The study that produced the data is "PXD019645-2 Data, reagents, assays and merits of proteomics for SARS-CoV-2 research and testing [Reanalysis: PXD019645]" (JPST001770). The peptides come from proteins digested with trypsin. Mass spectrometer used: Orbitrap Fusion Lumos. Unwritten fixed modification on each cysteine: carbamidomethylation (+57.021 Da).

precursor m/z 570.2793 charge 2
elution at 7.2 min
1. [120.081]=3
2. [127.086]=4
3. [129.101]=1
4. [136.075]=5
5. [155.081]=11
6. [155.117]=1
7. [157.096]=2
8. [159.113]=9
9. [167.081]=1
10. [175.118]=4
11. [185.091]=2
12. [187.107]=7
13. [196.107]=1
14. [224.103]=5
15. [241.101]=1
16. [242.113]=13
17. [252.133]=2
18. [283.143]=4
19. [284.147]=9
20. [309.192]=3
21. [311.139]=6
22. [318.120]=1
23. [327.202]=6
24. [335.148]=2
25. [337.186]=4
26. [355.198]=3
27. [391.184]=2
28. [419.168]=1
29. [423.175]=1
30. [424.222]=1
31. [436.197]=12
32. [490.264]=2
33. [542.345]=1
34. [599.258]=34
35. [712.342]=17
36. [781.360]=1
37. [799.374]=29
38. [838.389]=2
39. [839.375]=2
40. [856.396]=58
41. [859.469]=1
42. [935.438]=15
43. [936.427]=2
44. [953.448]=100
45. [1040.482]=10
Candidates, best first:
- VSPGSLYTCR (0.99)
Mods: only the fixed ones | Elemental formula: C48H78N14O16S | Calculated mass: 1138.5441 Da | Intensity explained: 88% | Backbone bonds with an ion: 9 of 9 | Measured neutral mass: 1138.544 Da | Residues whose order the peaks leave open: none
What each peak is:
1. [120.081]=3 <n/a>
2. [127.086]=4 <PG-CO internal>
3. [129.101]=1 <n/a>
4. [136.075]=5 <imm Y>
5. [155.081]=11 <PG internal>
6. [155.117]=1 <n/a>
7. [157.096]=2 <SP-CO internal>
8. [159.113]=9 <a2>
9. [167.081]=1 <SP-H2O internal>
10. [175.118]=4 <y1>
11. [185.091]=2 <SP internal>
12. [187.107]=7 <b2>
13. [196.107]=1 <n/a>
14. [224.103]=5 <SPG-H2O internal>
15. [241.101]=1 <n/a>
16. [242.113]=13 <SPG internal>
17. [252.133]=2 <n/a>
18. [283.143]=4 <n/a>
19. [284.147]=9 <n/a>
20. [309.192]=3 <n/a>
21. [311.139]=6 <n/a>
22. [318.120]=1 <y2-NH3>
23. [327.202]=6 <n/a>
24. [335.148]=2 <y2>
25. [337.186]=4 <n/a>
26. [355.198]=3 <PGSL internal>
27. [391.184]=2 <y6-H2O++>
28. [419.168]=1 <y3-NH3>
29. [423.175]=1 <n/a>
30. [424.222]=1 <n/a>
31. [436.197]=12 <y3>
32. [490.264]=2 <n/a>
33. [542.345]=1 <n/a>
34. [599.258]=34 <y4>
35. [712.342]=17 <y5>
36. [781.360]=1 <y6-H2O>
37. [799.374]=29 <y6>
38. [838.389]=2 <y7-H2O>
39. [839.375]=2 <y7-NH3>
40. [856.396]=58 <y7>
41. [859.469]=1 <n/a>
42. [935.438]=15 <y8-H2O>
43. [936.427]=2 <y8-NH3>
44. [953.448]=100 <y8>
45. [1040.482]=10 <y9>